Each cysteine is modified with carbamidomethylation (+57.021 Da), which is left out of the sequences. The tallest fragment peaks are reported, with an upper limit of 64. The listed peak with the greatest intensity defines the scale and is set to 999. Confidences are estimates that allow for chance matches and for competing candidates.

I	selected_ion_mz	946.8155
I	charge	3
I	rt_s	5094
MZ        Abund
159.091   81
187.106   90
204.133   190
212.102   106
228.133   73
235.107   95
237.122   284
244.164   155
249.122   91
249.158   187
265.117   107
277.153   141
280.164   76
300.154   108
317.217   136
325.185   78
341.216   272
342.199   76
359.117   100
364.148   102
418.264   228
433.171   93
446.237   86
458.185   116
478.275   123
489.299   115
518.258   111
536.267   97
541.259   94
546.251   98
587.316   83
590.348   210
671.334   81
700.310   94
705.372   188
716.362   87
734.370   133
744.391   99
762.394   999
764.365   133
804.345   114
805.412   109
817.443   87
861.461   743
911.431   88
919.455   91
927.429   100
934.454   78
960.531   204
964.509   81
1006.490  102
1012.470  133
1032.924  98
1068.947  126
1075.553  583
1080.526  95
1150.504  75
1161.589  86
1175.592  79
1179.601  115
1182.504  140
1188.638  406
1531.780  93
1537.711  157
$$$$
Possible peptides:
1) YAESIGLAFQVQDDILDVVGDTATLGK 0.99
Mods: none | Matched intensity: 61% | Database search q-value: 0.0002 | Measured neutral mass: 2837.425 Da
Peaks accounted for:
| m/z | ion |
|---|---|
| 762.394 | y8 |
| 861.461 | y9 |
| 1075.553 | y11 |
| 1188.638 | y12 |
| 418.264 | y4 |
| 590.348 | y6 |
| 960.531 | y10 |
| 204.133 | y2 |
| 705.372 | y7 |
| 1537.711 | b14 |
| 317.217 | y3 |
| 734.370 | b7 |
| 458.185 | internal VQDD |
| 1179.601 | b11 |
| 489.299 | y5 |
| 805.412 | b8 |
| 364.148 | b3 |
| 359.117 | internal QDD |
| 744.391 | y8-H2O |
| 546.251 | b5-H2O |
| 1080.526 | b10 |
| 235.107 | b2 |
| 1531.780 | y15 |
| 433.171 | b4-H2O |
| 187.106 | y2-NH3 |
| 716.362 | b7-H2O |
| 1161.589 | b11-H2O |
| 446.237 | internal AFQV |
| 934.454 | b9-H2O |
| 342.199 | internal DIL |
| 228.133 | internal QV |

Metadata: Proteins were proteolysed with trypsin. For these measurements the instrument was Orbitrap Fusion Lumos and fragmentation was done by HCD.